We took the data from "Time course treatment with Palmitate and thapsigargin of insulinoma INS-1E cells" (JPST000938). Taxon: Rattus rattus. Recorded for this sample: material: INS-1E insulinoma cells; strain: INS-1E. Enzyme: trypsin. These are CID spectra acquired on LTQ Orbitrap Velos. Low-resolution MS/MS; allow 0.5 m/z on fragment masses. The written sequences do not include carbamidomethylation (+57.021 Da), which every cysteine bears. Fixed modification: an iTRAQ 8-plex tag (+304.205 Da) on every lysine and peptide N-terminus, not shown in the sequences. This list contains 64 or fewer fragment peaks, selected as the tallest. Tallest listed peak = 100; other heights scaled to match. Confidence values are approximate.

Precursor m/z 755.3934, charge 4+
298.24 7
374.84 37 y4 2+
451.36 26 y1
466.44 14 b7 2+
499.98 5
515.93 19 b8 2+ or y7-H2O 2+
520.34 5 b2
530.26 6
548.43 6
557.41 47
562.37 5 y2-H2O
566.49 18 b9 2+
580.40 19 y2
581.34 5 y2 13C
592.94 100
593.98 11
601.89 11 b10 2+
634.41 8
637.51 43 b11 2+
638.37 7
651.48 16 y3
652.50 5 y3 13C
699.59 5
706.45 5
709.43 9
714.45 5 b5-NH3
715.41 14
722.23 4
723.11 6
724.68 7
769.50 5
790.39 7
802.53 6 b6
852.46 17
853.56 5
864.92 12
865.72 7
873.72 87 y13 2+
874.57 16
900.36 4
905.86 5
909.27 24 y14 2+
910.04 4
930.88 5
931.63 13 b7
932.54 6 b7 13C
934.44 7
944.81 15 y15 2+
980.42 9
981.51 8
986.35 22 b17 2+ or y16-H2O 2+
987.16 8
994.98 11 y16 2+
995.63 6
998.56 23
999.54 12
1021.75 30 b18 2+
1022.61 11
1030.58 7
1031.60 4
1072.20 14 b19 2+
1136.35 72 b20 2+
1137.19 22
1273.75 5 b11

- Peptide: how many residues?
  Residue count: 24.

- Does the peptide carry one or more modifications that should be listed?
  None.

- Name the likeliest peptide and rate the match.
  SQGGPAEVTAAPADREEATQPAEK (99%)

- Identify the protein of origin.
  Homeobox protein cut-like 1 (Cux1, P53565, Rattus norvegicus), residues 1342 to 1365; the same sequence is also encoded elsewhere (other genes: 1).